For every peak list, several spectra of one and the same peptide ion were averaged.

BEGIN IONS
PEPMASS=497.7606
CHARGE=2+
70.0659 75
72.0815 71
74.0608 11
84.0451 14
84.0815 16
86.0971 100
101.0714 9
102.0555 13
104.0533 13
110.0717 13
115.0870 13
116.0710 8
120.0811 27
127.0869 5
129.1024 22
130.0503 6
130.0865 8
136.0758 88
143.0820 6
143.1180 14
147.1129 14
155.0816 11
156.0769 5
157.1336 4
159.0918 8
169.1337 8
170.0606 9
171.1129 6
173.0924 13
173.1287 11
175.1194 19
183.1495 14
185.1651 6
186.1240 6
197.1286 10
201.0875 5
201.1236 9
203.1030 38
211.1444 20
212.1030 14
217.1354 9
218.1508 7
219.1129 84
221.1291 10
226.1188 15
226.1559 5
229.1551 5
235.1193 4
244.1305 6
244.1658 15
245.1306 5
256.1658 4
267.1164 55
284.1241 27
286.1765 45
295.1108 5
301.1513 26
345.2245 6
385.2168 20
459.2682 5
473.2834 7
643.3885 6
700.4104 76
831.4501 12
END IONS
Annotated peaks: 84.0451 imm. Q-NH3, 86.0971 imm. L/I, 101.0714 imm. Q, 104.0533 imm. M, 136.0758 imm. Y, 175.1194 y1, 267.1164 a2, 295.1108 b2, 345.2245 y3, 473.2834 y4, 643.3885 y6, 700.4104 y7, 831.4501 y8
Hits:
  YMGGLQGLR (very high)
PTMs: none | Calculated mass: 993.5066 Da | Order taken from the database: G4-L5, G7-L8

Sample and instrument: Sample from Escherichia coli. Acquired with HCD fragmentation.